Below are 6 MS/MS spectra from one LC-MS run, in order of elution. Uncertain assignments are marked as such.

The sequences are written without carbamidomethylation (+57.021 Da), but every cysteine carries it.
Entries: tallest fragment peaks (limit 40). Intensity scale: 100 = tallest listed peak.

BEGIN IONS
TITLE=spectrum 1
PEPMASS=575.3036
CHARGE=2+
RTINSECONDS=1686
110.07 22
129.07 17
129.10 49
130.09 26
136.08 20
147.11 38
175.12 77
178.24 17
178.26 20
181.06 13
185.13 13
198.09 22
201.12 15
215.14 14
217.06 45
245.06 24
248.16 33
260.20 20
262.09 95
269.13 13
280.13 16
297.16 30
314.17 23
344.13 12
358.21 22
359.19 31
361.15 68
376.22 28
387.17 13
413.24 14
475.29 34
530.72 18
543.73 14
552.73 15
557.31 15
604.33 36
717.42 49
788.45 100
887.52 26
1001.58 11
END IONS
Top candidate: M[Oxidation]NVALEVQTK with an M+1 precursor
Est. probability: 0.99
Not ruled out: -
Fragment annotation: 129.10 (y1-18); 130.09 (y1-17); 147.11 (y1); 185.13 (internal AL); 198.09 (b2-64); 245.06 (b2-17); 248.16 (y2); 262.09 (b2); 297.16 (b3-64); 314.17 (internal ALE); 344.13 (b3-17); 358.21 (y3-18); 359.19 (y3-17); 361.15 (b3); 376.22 (y3); 413.24 (internal VALE); 475.29 (y4); 604.33 (y5); 717.42 (y6); 788.45 (y7); 887.52 (y8)

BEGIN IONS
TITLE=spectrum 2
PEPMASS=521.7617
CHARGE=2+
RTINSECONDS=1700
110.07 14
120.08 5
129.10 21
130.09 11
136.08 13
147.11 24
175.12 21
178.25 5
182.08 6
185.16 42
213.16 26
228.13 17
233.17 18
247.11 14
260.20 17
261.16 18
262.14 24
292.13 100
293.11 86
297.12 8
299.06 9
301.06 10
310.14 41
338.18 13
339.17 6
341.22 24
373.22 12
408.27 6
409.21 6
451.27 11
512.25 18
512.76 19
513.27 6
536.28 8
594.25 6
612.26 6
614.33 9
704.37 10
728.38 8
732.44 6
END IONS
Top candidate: QGQNYLYR with an M+1 precursor
Est. probability: 0.90
Not ruled out: -
Fragment annotation: 136.08 (imm Y); 175.12 (y1); 297.12 (b3-17); 338.18 (y2); 451.27 (y3); 512.25 (precursor-18^2+); 512.76 (precursor-18^2+ 13C); 614.33 (y4); 728.38 (y5)

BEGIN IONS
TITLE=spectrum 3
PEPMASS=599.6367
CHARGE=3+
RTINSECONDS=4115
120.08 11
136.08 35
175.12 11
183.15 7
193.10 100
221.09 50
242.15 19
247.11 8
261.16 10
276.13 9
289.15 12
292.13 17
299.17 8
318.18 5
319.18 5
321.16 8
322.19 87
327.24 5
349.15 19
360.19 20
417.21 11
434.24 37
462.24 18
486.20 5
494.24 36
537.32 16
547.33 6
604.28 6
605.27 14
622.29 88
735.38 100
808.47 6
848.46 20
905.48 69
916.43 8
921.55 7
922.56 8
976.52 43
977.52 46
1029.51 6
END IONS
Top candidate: EAEPIVQITTSWHER with an M+1 precursor
Est. probability: 0.45
Not ruled out: -
Fragment annotation: 175.12 (y1); 349.15 (y5-17^2+); 916.43 (y7); 1029.51 (y8)

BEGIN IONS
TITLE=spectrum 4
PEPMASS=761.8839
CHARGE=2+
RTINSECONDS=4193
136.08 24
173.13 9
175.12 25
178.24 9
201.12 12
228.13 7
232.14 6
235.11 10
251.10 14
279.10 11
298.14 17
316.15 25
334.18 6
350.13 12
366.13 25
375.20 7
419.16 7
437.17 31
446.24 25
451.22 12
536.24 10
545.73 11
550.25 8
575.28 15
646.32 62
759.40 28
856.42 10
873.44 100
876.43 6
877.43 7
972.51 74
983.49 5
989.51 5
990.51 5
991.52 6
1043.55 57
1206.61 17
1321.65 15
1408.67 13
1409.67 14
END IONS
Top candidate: ISDYAVNIAEAAER with an M+1 precursor
Est. probability: 0.99
Not ruled out: -
Fragment annotation: 136.08 (imm Y); 173.13 (a2); 175.12 (y1); 201.12 (b2); 228.13 (internal NI); 235.11 (internal YA); 251.10 (internal DY-28); 279.10 (internal DY); 298.14 (b3-18); 316.15 (b3); 334.18 (internal YAV); 350.13 (internal DYA); 366.13 (internal SDY); 375.20 (y3); 437.17 (internal SDYA); 446.24 (y4); 550.25 (b5); 575.28 (y5); 646.32 (y6); 759.40 (y7); 856.42 (y8-17); 873.44 (y8); 972.51 (y9); 1043.55 (y10); 1206.61 (y11); 1321.65 (y12); 1408.67 (y13); 1409.67 (y13 13C)

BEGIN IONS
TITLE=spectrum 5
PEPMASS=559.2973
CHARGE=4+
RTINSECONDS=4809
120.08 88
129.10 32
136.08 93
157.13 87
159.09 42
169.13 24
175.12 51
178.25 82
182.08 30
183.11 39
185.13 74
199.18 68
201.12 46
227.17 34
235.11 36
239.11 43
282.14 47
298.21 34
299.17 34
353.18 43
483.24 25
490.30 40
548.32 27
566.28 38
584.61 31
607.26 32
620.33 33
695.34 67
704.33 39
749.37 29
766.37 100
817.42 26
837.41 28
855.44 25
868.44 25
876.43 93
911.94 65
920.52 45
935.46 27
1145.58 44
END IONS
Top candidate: IALIAPAWHDPLWESEKEK with an M+1 precursor
Est. probability: 0.90
Not ruled out: -
Fragment annotation: 129.10 (y1-18); 157.13 (a2); 159.09 (imm W); 185.13 (b2); 298.21 (b3); 584.61 (y14^3+); 620.33 (y5); 749.37 (y6); 876.43 (y14^2+); 911.94 (y15^2+); 935.46 (y7); 1145.58 (y9)

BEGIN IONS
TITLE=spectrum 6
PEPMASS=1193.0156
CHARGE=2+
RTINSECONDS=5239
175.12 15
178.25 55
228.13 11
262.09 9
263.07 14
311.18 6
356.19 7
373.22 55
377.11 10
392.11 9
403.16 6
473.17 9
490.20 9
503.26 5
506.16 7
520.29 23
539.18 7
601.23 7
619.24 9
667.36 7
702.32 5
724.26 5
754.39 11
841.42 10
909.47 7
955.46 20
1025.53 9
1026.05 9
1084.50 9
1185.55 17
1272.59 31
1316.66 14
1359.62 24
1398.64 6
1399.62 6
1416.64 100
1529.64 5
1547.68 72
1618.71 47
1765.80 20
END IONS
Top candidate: LNM[Oxidation]DEFAMGSSTENSSFFPTR with an M+1 precursor
Est. probability: 0.99
Not ruled out: -
Fragment annotation: 175.12 (y1); 228.13 (b2); 262.09 (internal NM[Oxidation]); 263.07 (internal M[Oxidation]D); 356.19 (y3-17); 373.22 (y3); 377.11 (internal NM[Oxidation]D); 392.11 (internal M[Oxidation]DE); 473.17 (b4-17); 490.20 (b4); 503.26 (y4-17); 506.16 (internal NM[Oxidation]DE); 520.29 (y4); 539.18 (internal M[Oxidation]DEF); 601.23 (b5-18); 619.24 (b5); 667.36 (y5); 754.39 (y6); 841.42 (y7); 955.46 (y8); 1084.50 (y9); 1185.55 (y10); 1272.59 (y11); 1359.62 (y12); 1399.62 (y13-17); 1416.64 (y13); 1547.68 (y14); 1618.71 (y15); 1765.80 (y16)

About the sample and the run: The sample analysed here came from Moorella thermoacetica ATCC 39073. Proteomics of the Moorella thermoacetica-CdS photosynthetic biohybrid system, aiming to clarify electron transport, CO2 fixation and energy production. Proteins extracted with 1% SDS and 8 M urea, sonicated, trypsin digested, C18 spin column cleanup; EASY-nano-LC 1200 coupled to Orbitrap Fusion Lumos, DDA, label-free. Conditions of this sample: strain: ATCC 39073. Proteins were digested with trypsin. Recorded with HCD fragmentation (instrument: Orbitrap Fusion Lumos).